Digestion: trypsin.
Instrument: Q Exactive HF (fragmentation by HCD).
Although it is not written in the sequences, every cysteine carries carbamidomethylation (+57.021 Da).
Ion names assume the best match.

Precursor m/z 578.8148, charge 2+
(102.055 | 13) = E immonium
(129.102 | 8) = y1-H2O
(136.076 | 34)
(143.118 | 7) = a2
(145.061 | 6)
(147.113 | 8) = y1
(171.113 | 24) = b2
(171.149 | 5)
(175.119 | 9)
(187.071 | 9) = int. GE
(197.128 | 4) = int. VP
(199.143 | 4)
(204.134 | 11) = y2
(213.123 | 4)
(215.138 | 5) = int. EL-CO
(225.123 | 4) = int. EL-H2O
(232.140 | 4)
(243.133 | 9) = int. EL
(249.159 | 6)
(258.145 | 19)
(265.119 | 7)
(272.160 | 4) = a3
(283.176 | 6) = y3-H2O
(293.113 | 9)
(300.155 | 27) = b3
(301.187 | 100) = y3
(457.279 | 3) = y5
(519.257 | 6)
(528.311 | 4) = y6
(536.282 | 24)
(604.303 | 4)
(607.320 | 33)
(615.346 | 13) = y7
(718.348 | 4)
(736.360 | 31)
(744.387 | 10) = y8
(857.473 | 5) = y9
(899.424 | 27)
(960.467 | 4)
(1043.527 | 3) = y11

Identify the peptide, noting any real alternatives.
LGELESAGVPGK
Est. probability: 0.99
Likely also present: SGLYEAPTYR (2+, m/z 578.79): b2 145.061, y1 175.119, b3 258.145, y4 536.282, y5 607.320, y6 736.360, y7 899.424